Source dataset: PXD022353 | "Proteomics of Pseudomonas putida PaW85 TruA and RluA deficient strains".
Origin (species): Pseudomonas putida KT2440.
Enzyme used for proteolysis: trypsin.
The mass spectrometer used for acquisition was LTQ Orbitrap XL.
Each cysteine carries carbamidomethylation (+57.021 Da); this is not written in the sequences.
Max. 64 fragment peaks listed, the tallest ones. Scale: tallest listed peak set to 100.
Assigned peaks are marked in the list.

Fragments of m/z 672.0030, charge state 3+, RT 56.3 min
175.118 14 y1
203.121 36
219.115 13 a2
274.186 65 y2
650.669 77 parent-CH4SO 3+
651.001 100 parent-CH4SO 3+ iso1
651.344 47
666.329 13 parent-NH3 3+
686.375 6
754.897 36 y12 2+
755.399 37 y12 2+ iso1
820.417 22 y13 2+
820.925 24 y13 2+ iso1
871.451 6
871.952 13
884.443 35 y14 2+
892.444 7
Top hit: M(ox)VQMHANQREEIKEVR (0.90)
Modifications: oxidation on M1; Molecular formula: C82H140N28O27S2; Precursor error: -0.6 ppm; Bond coverage: 5 of 15; Order not fixed by the main ion series: M1-V2, H5-E14